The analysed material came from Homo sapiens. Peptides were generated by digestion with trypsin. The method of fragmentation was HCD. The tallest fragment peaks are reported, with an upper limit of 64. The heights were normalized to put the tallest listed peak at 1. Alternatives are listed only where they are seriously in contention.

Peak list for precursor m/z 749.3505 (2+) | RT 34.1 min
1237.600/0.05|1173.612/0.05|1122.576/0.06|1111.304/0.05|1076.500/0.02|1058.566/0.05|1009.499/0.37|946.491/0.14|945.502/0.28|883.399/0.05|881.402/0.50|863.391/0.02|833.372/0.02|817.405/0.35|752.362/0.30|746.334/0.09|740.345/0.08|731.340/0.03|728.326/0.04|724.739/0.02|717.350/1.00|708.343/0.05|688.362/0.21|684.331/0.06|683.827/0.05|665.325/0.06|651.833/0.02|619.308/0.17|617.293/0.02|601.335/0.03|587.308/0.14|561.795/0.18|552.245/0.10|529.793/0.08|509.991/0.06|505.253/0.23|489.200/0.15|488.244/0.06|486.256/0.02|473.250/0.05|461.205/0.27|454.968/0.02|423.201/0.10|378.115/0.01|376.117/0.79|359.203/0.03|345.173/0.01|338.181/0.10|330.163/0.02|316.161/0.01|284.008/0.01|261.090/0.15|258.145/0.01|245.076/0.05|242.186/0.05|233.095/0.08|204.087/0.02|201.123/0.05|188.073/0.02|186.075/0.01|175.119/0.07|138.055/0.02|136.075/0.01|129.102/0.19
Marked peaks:
y1	175.119
y3	423.201
y4	552.245
y5	665.325
y6	752.362
y7	881.402
y8	1009.499
y8++	505.253
y9	1122.576
y9++	561.795
y10	1237.600
y10++	619.308
y11++	683.827
b2	261.090
b3	376.117
b4	489.200
b5	617.293
b6	746.334
b7	833.372
y3-CH4SO	359.203
y4-CH4SO	488.244
y6-CH4SO	688.362
y7-CH4SO	817.405
y7-H2O	863.391
y8-CH4SO	945.502
y8-CH4SO++	473.250
y9-CH4SO++	529.793
y10-CH4SO	1173.612
y10-CH4SO++	587.308
y11-CH4SO++	651.833
b6-H2O	728.326
a2	233.095
a4	461.205
prec-CH4SO++	717.350
prec-H2O++	740.345
int SI	201.123
int IK	242.186
int ED	245.076
int KE	258.145
int ESI	330.163
int EDIK	486.256
y11++ 13C	684.331
Top candidate: MEDIKESIETM(+15.99)R 99%
Modified residues: oxidation on M11
Theoretical neutral mass: 1496.6851 Da
Share of listed intensity explained: 88%
Bond coverage: 10 of 11
Protein: Transmembrane emp24 domain-containing protein 1 (TMED1, Q13445)
Precursor neutral mass: 1496.686 Da
Order taken from the database: T10-M11